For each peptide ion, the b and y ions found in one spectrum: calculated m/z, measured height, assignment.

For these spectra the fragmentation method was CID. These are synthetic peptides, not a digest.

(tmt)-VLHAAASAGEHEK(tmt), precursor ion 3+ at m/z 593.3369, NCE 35
#1 253.163 11 y2^2
#2 290.194 250 b3^2
#3 321.692 739 y3^2
#4 325.713 443 b4^2
#5 329.239 148 b1
#6 361.232 625 b5^2
#7 376.276 818 y1
#8 386.214 45 y4^2
#9 396.750 625 b6^2
#10 414.724 239 y5^2
#11 440.266 205 b7^2
#12 442.323 250 b2
#13 450.243 239 y6^2
#14 475.785 205 b8^2
#15 493.759 148 y7^2
#16 504.295 420 b9^2
#17 505.318 1000 y2
#18 529.277 227 y8^2
#19 564.796 182 y9^2
#20 568.817 398 b10^2
#21 579.382 545 b3
#22 600.315 57 y10^2
#23 637.346 523 b11^2
#24 642.377 795 y3
#25 650.419 182 b4
#26 668.844 205 y11^2
#27 701.867 625 b12^2
#28 721.456 216 b5
#29 725.386 125 y12^2
#30 771.420 125 y4
#31 792.493 182 b6
#32 828.441 386 y5
#33 879.525 80 b7
#34 899.478 102 y6
#35 950.562 80 b8
#36 986.510 114 y7
#37 1007.584 68 b9
#38 1057.548 45 y8
#39 1128.585 34 y9
#40 1136.626 159 b10

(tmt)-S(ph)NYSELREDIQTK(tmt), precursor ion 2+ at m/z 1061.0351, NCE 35
#1 376.276 210 y1
#2 477.323 20 y2
#3 511.211 10 b2
#4 605.382 20 y3
#5 644.792 40 b8^2
#6 674.275 40 b3
#7 718.466 170 y4
#8 758.848 20 b10^2
#9 833.493 50 y5
#10 862.954 60 y12^2
#11 873.401 430 b12^2
#12 890.349 10 b5
#13 962.536 40 y6
#14 1003.434 1000 b6
#15 1118.637 10 y7
#16 1231.721 50 y8
#17 1288.577 10 b8
#18 1403.604 40 b9
#19 1724.902 10 y12

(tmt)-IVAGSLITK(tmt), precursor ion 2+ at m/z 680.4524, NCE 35
#1 343.254 560 b1
#2 376.276 250 y1
#3 442.323 540 b2
#4 459.795 10 y7^2
#5 477.323 530 y2
#6 513.360 420 b3
#7 570.381 180 b4
#8 590.407 380 y3
#9 657.413 290 b5
#10 703.492 190 y4
#11 770.497 350 b6
#12 790.524 190 y5
#13 847.545 680 y6
#14 883.581 400 b7
#15 918.582 840 y7
#16 984.629 150 b8
#17 1017.651 1000 y8

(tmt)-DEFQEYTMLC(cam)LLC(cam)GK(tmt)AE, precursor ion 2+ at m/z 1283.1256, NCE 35
#1 474.240 100 b2
#2 576.355 60 y3
#3 621.308 210 b3
#4 633.377 180 y4
#5 749.367 140 b4
#6 762.893 50 y11^2
#7 793.408 270 y5
#8 844.425 40 y12^2
#9 878.409 360 b5
#10 906.492 230 y6
#11 1019.576 230 y7
#12 1041.473 280 b6
#13 1046.509 100 y15^2
#14 1111.031 70 y16^2
#15 1142.520 370 b7
#16 1174.080 1000 b15^2
#17 1179.606 790 y8
#18 1209.599 280 b16^2
#19 1273.561 20 b8
#20 1292.690 110 y9
#21 1386.645 400 b9
#22 1423.731 210 y10
#23 1524.779 260 y11
#24 1546.676 160 b10
#25 1659.760 100 b11
#26 1687.842 350 y12
#27 1772.844 100 b12
#28 1816.885 170 y13
#29 1932.874 50 b13
#30 1944.943 50 y14

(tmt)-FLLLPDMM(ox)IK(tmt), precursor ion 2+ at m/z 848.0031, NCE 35
#1 376.276 95 y1
#2 377.239 143 b1
#3 489.360 48 y2
#4 490.323 238 b2
#5 603.407 619 b3
#6 716.491 1000 b4
#7 767.436 190 y4
#8 928.570 238 b6
#9 979.515 667 y6
#10 1092.599 190 y7
#11 1205.683 95 y8
#12 1206.646 48 b8
#13 1318.768 48 y9
#14 1319.730 48 b9

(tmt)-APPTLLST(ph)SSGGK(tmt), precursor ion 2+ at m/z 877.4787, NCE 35
#1 301.207 170 b1
#2 376.276 220 y1
#3 433.297 20 y2
#4 490.319 110 y3
#5 523.260 30 y8^2
#6 577.351 80 y4
#7 596.361 130 b4
#8 630.326 30 y10^2
#9 664.383 310 y5
#10 678.852 310 y11^2
#11 709.445 100 b5
#12 727.379 490 y12^2
#13 822.529 150 b6
#14 845.397 1000 y6
#15 909.561 50 b7
#16 932.429 40 y7
#17 1045.513 20 y8
#18 1090.575 20 b8
#19 1158.597 20 y9
#20 1177.607 10 b9
#21 1259.645 10 y10
#22 1264.639 30 b10
#23 1356.697 60 y11
#24 1378.682 90 b12
#25 1453.750 180 y12